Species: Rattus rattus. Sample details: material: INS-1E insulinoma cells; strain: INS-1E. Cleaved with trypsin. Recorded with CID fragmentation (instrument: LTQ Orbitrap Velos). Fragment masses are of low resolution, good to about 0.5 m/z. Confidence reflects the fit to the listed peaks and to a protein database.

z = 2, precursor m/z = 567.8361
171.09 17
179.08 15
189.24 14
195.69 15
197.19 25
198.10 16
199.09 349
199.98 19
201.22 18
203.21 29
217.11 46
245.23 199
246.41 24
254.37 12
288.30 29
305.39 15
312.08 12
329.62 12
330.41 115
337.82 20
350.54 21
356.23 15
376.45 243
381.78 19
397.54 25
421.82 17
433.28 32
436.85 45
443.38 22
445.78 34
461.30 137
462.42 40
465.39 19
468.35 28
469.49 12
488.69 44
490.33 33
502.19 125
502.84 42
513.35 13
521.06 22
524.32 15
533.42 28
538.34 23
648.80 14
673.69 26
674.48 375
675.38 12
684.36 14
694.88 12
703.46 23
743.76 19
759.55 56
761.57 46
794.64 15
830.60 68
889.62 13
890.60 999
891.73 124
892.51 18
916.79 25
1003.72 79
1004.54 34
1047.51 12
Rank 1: [iTRAQ8plex]-AGGAISELL
Estimated confidence: 99%
Alternative assignments: none found
Mods: an iTRAQ 8-plex tag on the N-terminus; Theoretical neutral mass: 1133.6599 Da; Precursor mass error: -2.0 ppm; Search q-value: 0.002; Protein: Retinoblastoma-binding protein 5 (Rbbp5, A6IC52); Residues: 530-538; Cleavage: one end was not made by the enzyme; Order taken from the database: A4-I5
Fragment annotation:
245.23  y2
376.45  b1
433.28  b2
443.38  y4-H2O
461.30  y4
490.33  b3
533.42  a4
674.48  b5
675.38  b5 isotope
759.55  y8
761.57  b6
890.60  b7
891.73  b7 isotope
1003.72  b8
1004.54  b8 isotope